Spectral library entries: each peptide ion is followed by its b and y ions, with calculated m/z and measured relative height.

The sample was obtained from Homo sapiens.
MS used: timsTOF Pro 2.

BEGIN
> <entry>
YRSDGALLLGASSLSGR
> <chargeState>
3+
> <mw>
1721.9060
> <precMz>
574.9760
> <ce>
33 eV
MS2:
319.172 69 <y3>
432.257 28 <y4>
519.289 90 <y5>
522.231 11 <b4>
523.785 38 <b10^2+>
559.304 74 <b11^2+>
606.321 39 <y6>
650.289 47 <b6>
677.358 27 <y7>
734.379 74 <y8>
763.373 79 <b7>
847.463 100 <y9>
876.457 22 <b8>
989.541 98 <b9>
1046.563 56 <b10>
END

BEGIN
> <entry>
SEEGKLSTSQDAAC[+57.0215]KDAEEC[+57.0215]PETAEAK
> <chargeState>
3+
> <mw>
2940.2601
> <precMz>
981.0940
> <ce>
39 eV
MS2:
531.241 20 <b5>
644.325 20 <b6>
745.373 69 <y7>
905.403 88 <y8>
1011.923 100 <y18^2+>
1098.955 46 <b20^2+>
1149.479 86 <y21^2+>
1162.522 17 <b11>
1163.489 88 <y10>
1206.021 17 <y22^2+>
1270.068 95 <y23^2+>
1298.045 76 <b24^2+>
END

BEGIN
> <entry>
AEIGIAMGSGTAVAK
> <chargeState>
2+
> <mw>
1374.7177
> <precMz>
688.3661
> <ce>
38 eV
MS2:
314.171 16 <b3>
371.193 81 <b4>
489.303 56 <y5>
546.325 100 <y6>
633.357 16 <y7>
690.378 61 <y8>
743.376 35 <b8>
821.419 37 <y9>
892.456 76 <y10>
1062.561 71 <y12>
1175.645 47 <y13>
END

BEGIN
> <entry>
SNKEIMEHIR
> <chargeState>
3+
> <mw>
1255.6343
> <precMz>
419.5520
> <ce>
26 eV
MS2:
288.203 35 <y2>
330.177 65 <b3>
343.176 64 <y5^2+>
425.262 86 <y3>
459.220 100 <b4>
528.287 33 <y8^2+>
554.305 60 <y4>
572.304 27 <b5>
685.345 29 <y5>
798.429 15 <y6>
927.472 27 <y7>
END

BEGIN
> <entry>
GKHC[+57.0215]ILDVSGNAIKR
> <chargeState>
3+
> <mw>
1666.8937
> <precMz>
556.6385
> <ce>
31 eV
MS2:
412.708 100 <b7^2+>
416.298 39 <y3>
601.378 62 <y5>
658.399 62 <y6>
741.896 51 <y13^2+>
745.432 18 <y7>
END

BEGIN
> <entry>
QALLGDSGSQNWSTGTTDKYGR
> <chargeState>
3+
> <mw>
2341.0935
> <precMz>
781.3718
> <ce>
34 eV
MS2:
829.382 100 <y15^2+>
930.411 67 <y17^2+>
1015.464 82 <y19^2+>
1072.006 55 <y20^2+>
1271.601 65 <y11>
1385.644 71 <y12>
END

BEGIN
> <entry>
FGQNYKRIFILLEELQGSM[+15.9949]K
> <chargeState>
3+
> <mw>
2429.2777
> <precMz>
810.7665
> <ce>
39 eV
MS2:
504.275 48 <b8^2+>
525.760 100 <y9^2+>
690.893 26 <b11^2+>
811.956 70 <b13^2+>
1025.560 23 <b17^2+>
1050.514 91 <y9>
1113.601 23 <y18^2+>
1267.695 30 <b10>
1380.779 51 <b11>
END

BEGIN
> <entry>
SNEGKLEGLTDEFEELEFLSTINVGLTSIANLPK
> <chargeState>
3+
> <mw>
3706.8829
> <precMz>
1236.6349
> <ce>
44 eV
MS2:
244.166 50 <y2>
357.250 68 <y3>
471.293 55 <y4>
542.330 58 <y5>
629.325 76 <b6>
655.414 16 <y6>
742.446 24 <y7>
764.441 74 <y15^2+>
843.493 71 <y8>
956.578 76 <y9>
960.939 16 <b17^2+>
1013.599 77 <y10>
1015.580 18 <y19^2+>
1034.473 85 <b18^2+>
1091.015 100 <b19^2+>
1112.667 18 <y11>
1134.531 18 <b20^2+>
1144.548 37 <b11>
1218.157 16 <y22^2+>
1226.710 39 <y12>
1273.591 19 <b12>
1339.794 16 <y13>
1348.153 16 <b24^2+>
1433.206 47 <b26^2+>
1440.842 16 <y14>
1475.768 24 <y27^2+>
1483.729 18 <b27^2+>
1527.874 40 <y15>
1619.306 34 <b30^2+>
1676.328 74 <b31^2+>
1689.390 74 <y31^2+>
END